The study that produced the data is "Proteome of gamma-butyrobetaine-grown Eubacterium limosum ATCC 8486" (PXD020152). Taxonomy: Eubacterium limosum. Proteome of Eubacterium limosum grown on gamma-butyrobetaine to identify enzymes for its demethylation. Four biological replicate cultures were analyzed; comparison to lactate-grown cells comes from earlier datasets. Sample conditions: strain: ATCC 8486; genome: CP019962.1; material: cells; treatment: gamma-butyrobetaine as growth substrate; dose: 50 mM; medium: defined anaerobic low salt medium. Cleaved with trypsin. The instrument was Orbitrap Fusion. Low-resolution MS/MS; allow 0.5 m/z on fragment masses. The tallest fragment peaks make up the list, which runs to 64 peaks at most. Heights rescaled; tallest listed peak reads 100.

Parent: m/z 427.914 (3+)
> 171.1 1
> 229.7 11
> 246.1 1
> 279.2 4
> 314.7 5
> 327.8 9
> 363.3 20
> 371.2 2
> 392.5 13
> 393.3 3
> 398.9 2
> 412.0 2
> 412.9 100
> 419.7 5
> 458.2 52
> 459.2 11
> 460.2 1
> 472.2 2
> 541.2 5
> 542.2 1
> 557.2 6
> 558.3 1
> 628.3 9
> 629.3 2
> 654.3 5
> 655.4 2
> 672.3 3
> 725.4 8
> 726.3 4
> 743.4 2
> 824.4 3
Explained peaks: 229.7 [y4++], 246.1 [y2+], 279.2 [y5++], 314.7 [y6++], 327.8 [b6++], 363.3 [b7++], 412.9 [b8++], 458.2 [y4+], 459.2 [y4+ 13C], 541.2 [b5+], 542.2 [b5+ 13C], 557.2 [y5+], 558.3 [y5+ 13C], 628.3 [y6+], 629.3 [y6+ 13C], 654.3 [b6+], 655.4 [b6+ 13C], 725.4 [b7+], 726.3 [b7+ 13C], 824.4 [b8+]
Ranked matches:
* RAAELIAVPDAR, probability 0.90
Modifications: none; Molecular formula: C55H96N18O17; Intensity explained: 88%; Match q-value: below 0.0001; Protein match: Diol dehydratase small subunit (pduE, A0AAC9QT38); Measured neutral mass: 1280.720 Da; Order not fixed by the main ion series: R1-L5, P9-D10, A11-R12